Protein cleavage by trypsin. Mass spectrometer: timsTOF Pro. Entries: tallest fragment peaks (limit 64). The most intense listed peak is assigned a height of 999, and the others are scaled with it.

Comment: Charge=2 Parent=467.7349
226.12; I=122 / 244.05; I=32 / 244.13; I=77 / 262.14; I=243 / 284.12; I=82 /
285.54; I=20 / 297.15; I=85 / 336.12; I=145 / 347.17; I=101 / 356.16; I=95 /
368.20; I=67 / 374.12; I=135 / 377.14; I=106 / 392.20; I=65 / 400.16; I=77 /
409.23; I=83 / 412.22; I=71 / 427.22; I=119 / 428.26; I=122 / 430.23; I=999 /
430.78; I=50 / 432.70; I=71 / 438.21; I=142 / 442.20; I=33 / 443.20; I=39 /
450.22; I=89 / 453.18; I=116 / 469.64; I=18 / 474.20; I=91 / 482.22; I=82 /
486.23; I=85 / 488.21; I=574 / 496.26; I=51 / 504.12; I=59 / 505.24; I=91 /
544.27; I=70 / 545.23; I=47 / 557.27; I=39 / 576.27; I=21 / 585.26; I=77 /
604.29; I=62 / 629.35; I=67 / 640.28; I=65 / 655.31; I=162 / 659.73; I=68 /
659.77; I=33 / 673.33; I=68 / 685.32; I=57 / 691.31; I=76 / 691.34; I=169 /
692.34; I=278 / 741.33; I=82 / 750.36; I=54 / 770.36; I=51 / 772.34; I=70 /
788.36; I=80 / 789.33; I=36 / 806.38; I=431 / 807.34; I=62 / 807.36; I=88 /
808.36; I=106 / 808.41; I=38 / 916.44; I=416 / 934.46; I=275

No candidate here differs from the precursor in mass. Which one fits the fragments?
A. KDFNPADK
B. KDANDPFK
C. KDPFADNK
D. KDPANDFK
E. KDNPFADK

Choice A, KDFNPADK.

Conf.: confident
Marked peaks: 430.23: y4; 488.21: b4-NH3; 806.38: y7; 934.46: precursor; 262.14: y2; 691.34: y6; 226.12: b2-H2O; 474.20: int(DFNP); 505.24: b4; 788.36: b7; 244.13: b2; 585.26: b5-NH3; 412.22: y4-H2O; 544.27: y5; 673.33: b6; 770.36: b7-H2O; 789.33: y7-NH3